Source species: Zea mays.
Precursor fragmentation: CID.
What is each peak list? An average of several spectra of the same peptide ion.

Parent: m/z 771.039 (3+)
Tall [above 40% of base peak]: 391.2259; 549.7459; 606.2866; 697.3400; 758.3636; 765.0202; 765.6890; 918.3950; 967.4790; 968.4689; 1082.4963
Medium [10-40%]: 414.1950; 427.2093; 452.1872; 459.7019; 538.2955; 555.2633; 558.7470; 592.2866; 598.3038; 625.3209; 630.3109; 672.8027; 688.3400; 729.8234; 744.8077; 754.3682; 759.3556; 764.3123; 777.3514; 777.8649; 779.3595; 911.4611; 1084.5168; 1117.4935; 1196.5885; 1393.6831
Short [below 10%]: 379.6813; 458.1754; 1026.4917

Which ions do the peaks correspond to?
391.23  y3 +PFK
538.30  y4 +F
625.32  y5 +S
754.37  y6 +E
427.21  y7++ +V
967.48  y9 +GG
1082.50  y10 +D
598.30  y11++ +I
1393.68  y13 +PT
697.34  y13++
777.35  y14++ +C[Carbamidomethyl]
630.31  b7
758.36  b8 +Q
379.68  b8++
918.40  b9 +C[Carbamidomethyl]
459.70  b9++
558.75  b11++ +PT
672.80  b13++ +ID
729.82  b15++ +GG
779.36  b16++ +V
688.34  y13-H2O++
549.75  b11-H2O++
606.29  b12-H2O++
765.02  p-H2O+++
759.36  b8 M+1
777.86  y14++ M+1
968.47  y9 M+1

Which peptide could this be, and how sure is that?
* KGTGTANQC[Carbamidomethyl]PTIDGGVESFPFK (prob. 99%)

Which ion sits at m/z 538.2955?
The ion y4 accounts for m/z 538.2955: the last 4 residues (FPFK), charge 1+.

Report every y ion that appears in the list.
y3, y4, y5, y6, y7, y9, y10, y11, y13 and y14.